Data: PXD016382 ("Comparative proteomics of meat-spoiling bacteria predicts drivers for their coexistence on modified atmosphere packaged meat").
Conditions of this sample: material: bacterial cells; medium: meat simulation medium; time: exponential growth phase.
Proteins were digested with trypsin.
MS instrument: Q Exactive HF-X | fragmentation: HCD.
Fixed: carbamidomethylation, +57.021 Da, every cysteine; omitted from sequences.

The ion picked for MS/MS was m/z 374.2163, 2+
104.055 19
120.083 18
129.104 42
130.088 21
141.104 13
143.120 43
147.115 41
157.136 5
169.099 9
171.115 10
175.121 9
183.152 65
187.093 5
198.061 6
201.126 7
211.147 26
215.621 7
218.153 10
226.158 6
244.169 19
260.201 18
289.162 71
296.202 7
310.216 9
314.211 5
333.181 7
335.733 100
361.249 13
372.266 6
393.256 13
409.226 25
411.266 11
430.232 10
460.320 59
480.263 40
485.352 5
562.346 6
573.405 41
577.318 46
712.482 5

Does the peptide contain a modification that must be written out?
Modifications to report: none.

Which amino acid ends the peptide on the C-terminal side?
Arginine (R)

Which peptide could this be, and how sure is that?
- GIPASFR [probable, 95%]

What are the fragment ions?
imm F = 120.083, a2 = 143.120, b2 = 171.115, y1 = 175.121, y5(2+) = 289.162, y3 = 409.226, y4 = 480.263, y5 = 577.318

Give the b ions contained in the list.
b2.

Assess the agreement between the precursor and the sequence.
The error is +14.1 ppm, given a calculated m/z of 374.2110.

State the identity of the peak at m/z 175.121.
The annotation at m/z 175.121 is y1, which stands for the last residue (R), charge 1+.

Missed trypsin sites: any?
None were missed.